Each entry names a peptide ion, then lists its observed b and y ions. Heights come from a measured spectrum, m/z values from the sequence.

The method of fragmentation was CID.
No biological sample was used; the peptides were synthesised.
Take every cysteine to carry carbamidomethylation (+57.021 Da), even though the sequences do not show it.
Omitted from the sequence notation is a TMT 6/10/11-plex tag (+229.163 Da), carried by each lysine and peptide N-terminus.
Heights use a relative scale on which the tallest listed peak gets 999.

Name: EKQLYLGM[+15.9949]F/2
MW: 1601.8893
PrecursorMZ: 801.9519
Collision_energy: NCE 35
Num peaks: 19
313.122 30 y2
359.213 60 b1
370.143 40 y3
479.310 190 b4²⁺
483.227 20 y4
560.842 749 b5²⁺
617.384 999 b6²⁺
622.849 20 y8²⁺
646.291 749 y5
716.471 60 b2
719.412 799 b8²⁺
759.375 100 y6
844.529 70 b3
887.433 80 y7
957.613 190 b4
1120.677 160 b5
1233.761 100 b6
1244.691 40 y8
1290.782 40 b7

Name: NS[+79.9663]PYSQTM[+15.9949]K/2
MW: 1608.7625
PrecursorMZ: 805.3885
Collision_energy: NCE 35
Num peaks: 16
344.213 70 b1
376.276 70 y1
376.712 10 y4²⁺
511.211 210 b2
523.311 30 y2
624.359 60 y3
633.786 20 y8²⁺
752.417 100 y4
771.328 110 b4
839.449 80 y5
858.360 10 b5
986.418 20 b6
1087.466 10 b7
1099.566 999 y7
1234.501 10 b8
1266.564 10 y8

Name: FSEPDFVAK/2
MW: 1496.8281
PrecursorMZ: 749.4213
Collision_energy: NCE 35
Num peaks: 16
376.276 170 y1
377.239 170 b1
447.313 210 y2
464.271 140 b2
546.381 80 y3
593.313 789 b3
690.366 20 b4
693.450 859 y4
805.393 739 b5
808.477 30 y5
905.529 999 y6
952.461 100 b6
1034.572 80 y7
1051.530 150 b7
1121.604 290 y8
1122.567 220 b8

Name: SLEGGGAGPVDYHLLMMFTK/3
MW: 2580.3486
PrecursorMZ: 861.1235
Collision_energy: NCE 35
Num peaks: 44
312.700 20 y3²⁺
317.202 30 b1
376.276 440 y1
378.220 30 y4²⁺
430.286 40 b2
443.740 20 y5²⁺
477.323 260 y2
500.282 20 y6²⁺
556.824 20 y7²⁺
559.329 100 b3
616.350 70 b4
624.392 460 y3
625.354 200 y8²⁺
673.372 110 b5
706.885 160 y9²⁺
730.393 150 b6
735.365 859 b13²⁺
755.432 579 y4
764.399 70 y10²⁺
791.907 999 b14²⁺
801.430 230 b7
813.933 110 y11²⁺
848.449 310 b15²⁺
886.473 559 y5
890.970 100 y13²⁺
913.969 330 b16²⁺
926.489 60 y14²⁺
954.999 50 y15²⁺
955.505 90 b9
979.489 470 b17²⁺
983.510 40 y16²⁺
999.557 450 y6
1012.021 70 y17²⁺
1053.024 280 b18²⁺
1054.573 130 b10
1076.542 70 y18²⁺
1103.547 260 b19²⁺
1112.641 290 y7
1133.084 40 y19²⁺
1169.600 629 b11
1249.700 60 y8
1332.663 210 b12
1412.763 10 y9
1527.790 20 y10

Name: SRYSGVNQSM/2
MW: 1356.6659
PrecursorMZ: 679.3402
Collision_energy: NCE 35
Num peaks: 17
237.090 37 y2
365.149 37 y3
390.714 74 b5²⁺
440.248 74 b6²⁺
473.303 74 b2
479.192 37 y4
497.269 370 b7²⁺
561.299 999 b8²⁺
604.815 888 b9²⁺
635.282 74 y6
636.367 111 b3
723.399 37 b4
780.420 37 b5
879.489 222 b6
993.531 259 b7
1041.478 37 y9
1121.590 111 b8

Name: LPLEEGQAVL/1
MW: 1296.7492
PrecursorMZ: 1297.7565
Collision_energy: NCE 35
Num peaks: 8
553.391 30 b3
682.434 120 b4
811.476 170 b5
868.498 60 b6
955.509 180 y9
996.556 330 b7
1067.593 619 b8
1166.662 999 b9

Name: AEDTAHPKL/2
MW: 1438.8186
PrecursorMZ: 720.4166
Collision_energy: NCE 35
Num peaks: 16
301.207 40 b1
427.714 30 b6²⁺
430.250 90 b2
448.282 30 y6²⁺
489.360 70 y2
545.277 500 b3
570.317 20 y8²⁺
586.413 999 y3
646.325 170 b4
654.869 360 b8²⁺
723.471 10 y4
794.509 40 y5
854.421 559 b6
895.556 350 y6
1010.583 60 y7
1139.626 20 y8

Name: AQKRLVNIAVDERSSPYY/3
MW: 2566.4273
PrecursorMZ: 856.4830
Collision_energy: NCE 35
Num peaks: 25
345.145 10 y2
442.197 20 y3
451.206 10 y7²⁺
471.816 10 b4²⁺
528.358 10 b5²⁺
577.892 30 b6²⁺
634.914 50 b7²⁺
691.456 30 b8²⁺
726.974 60 b9²⁺
756.870 40 y13²⁺
772.362 50 y6
776.509 40 b10²⁺
786.524 60 b3
813.412 10 y14²⁺
834.022 999 b11²⁺
891.463 10 y15²⁺
898.543 30 b12²⁺
901.405 400 y7
1016.432 20 y8
1055.709 20 b5
1063.626 10 b15²⁺
1115.500 20 y9
1186.537 30 y10
1413.664 10 y12
1512.733 10 y13

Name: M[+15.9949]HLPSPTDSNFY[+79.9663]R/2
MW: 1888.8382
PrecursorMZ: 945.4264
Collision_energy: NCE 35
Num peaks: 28
377.206 100 b1
418.149 20 y2
514.265 200 b2
562.784 30 b8²⁺
565.217 30 y3
583.729 20 y9²⁺
627.349 569 b3
663.321 10 b10²⁺
679.260 50 y4
724.401 10 b4
736.856 20 b11²⁺
757.327 300 y12²⁺
766.292 999 y5
811.433 80 b5
858.371 70 b12²⁺
881.319 160 y6
908.486 30 b6
982.367 50 y7
1009.534 20 b7
1079.419 210 y8
1124.561 490 b8
1166.451 180 y9
1263.504 959 y10
1325.636 20 b10
1376.588 100 y11
1472.704 10 b11
1513.647 110 y12
1715.734 40 b12